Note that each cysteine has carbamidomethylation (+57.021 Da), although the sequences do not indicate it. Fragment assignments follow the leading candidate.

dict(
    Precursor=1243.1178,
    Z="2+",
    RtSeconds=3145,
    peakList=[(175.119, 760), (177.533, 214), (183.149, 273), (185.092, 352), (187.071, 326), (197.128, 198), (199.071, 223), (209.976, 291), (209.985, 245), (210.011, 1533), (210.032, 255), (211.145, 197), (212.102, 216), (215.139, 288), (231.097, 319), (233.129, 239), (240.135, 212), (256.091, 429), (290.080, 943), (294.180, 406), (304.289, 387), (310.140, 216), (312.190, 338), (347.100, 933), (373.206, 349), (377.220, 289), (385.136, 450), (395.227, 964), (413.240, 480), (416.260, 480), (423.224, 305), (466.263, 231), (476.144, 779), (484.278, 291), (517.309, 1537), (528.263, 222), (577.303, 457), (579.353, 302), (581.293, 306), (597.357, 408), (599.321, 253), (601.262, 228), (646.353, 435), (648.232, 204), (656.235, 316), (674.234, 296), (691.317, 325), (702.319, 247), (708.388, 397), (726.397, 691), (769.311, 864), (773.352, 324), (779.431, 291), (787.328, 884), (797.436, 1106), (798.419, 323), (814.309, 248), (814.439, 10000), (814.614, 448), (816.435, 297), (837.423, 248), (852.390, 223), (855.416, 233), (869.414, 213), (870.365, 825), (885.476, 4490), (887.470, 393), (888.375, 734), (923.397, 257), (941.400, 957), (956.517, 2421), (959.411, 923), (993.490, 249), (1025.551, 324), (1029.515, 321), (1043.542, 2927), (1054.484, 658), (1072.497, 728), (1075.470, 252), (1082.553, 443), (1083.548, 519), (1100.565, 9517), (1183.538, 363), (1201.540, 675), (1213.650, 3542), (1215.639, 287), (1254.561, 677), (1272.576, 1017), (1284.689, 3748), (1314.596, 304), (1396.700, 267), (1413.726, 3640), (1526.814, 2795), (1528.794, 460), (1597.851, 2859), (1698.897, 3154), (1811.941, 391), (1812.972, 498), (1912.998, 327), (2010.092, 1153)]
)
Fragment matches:
y1 175.119
b2 187.071
internal TL-H2O 197.128
internal TL 215.139
internal ET 231.097
internal AAP 240.135
internal CE 290.080
internal PTL-H2O 294.180
internal PTL 312.190
b3 347.100
internal PTLT 413.240
y3 416.260
b4 476.144
internal PTLTA 484.278
y4 517.309
internal PTLTAL 597.357
y5 646.353
b6-H2O 656.235
b7-H2O 769.311
b7 787.328
y7 814.439
b8-H2O 870.365
y8 885.476
b8 888.375
b9-H2O 941.400
y9 956.517
b9 959.411
y10 1043.542
b10-H2O 1054.484
b10 1072.497
y11-H2O 1082.553
y11-NH3 1083.548
y11 1100.565
b11-H2O 1183.538
b11 1201.540
y12 1213.650
b12-H2O 1254.561
b12 1272.576
y13 1284.689
y14-NH3 1396.700
y14 1413.726
y15 1526.814
y16 1597.851
y17 1698.897
y20 2010.092
Best match: DACEPTLTALEALGSAAPAETQLR (almost certain, 99%)
PTMs: only the fixed ones; Chemical formula: C104H173N29O39S; Theoretical neutral mass: 2484.2166 Da; Precursor mass error: +1.8 ppm; Explained intensity: 78%; Backbone bonds with an ion: 18 of 23; Protein: Proteasome 26S regulatory subunit (TGGT1_313410, S7W860); Protein's organism: Toxoplasma gondii; Observed mass: 2484.221 Da

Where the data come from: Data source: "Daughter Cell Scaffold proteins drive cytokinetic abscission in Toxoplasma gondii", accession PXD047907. Species of origin: Toxoplasma gondii GT1. The study characterises Daughter Cell Scaffold proteins (DCS1, DCS2, PP2A-B2/DCS3) needed for cytokinetic abscission in Toxoplasma gondii tachyzoites. HA-tagged auxin-degradable strains and the parental Tir1 strain were used in anti-HA co-immunoprecipitations, with input and bound fractions analysed by mass spectrometry to find interacting partners. Sample conditions: material: tachyzoites. The proteins underwent trypsin digestion. Measured on Q Exactive.